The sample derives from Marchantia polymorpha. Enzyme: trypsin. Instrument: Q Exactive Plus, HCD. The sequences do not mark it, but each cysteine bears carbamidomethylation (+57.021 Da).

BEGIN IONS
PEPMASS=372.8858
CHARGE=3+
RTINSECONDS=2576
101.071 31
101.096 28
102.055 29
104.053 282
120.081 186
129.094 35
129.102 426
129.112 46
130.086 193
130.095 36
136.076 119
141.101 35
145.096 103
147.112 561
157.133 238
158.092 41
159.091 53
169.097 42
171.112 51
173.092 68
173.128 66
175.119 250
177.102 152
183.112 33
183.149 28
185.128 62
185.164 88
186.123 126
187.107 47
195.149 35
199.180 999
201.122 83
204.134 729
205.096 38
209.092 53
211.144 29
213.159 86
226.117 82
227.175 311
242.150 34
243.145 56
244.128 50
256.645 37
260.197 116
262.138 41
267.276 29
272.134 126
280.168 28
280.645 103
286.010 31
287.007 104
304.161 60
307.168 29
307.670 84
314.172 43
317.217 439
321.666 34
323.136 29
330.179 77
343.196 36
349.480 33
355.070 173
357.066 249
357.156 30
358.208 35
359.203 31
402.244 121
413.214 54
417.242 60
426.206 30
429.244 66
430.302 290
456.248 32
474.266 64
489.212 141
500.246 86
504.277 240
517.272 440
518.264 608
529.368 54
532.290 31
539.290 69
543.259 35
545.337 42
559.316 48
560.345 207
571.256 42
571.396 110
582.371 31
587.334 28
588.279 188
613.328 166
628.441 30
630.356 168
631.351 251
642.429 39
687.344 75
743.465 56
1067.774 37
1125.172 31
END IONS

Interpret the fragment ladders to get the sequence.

The neutral mass calculated from the precursor m/z 372.8858 and charge 3+ is 1115.636 Da.

y ions: C-terminus first, starting mass water plus a proton (19.018):
y1 147.112: +128.094 = K
y2 204.134: +57.022 = G
y3 317.217: +113.083 = L/I
y4 430.302: +113.085 = L/I
y5 529.368: +99.066 = V
y6 628.441: +99.073 = V
y7 743.465: +115.024 = D
From: last y ion; to: whole peptide (MH+); difference: 373.18 = residues left unassigned

From a start of one proton (1.007), the b ions read from the N-terminal end:
b(n) 489.212: +488.205 = residues left unassigned
b(n) 588.279: +99.067 = V
b(n) 687.344: +99.065 = V

Partial sequence: <gap 373.18>DVVLLGK. Read L as L or I.

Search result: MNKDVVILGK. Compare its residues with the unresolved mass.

MNK weighs 373.178, for the gap of 373.18.
The peptide's calculated mass is 1115.637 Da.

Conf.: 99%
Labelled peaks: 147.112: y(1) +K; 204.134: y(2) +G; 317.217: y(3) +L; 430.302: y(4) +I; 529.368: y(5) +V; 628.441: y(6) +V; 743.465: y(7) +D; 489.212: b(4); 588.279: b(5) +V; 687.344: b(6) +V; 129.102: y(1)-H2O; 130.086: y(1)-NH3; 186.123: y(2)-H2O; 187.107: y(2)-NH3; 357.156: b(3)-NH3; 571.256: b(5)-NH3; 314.172: DVV internal; 343.196: KDV internal; 104.053: immonium M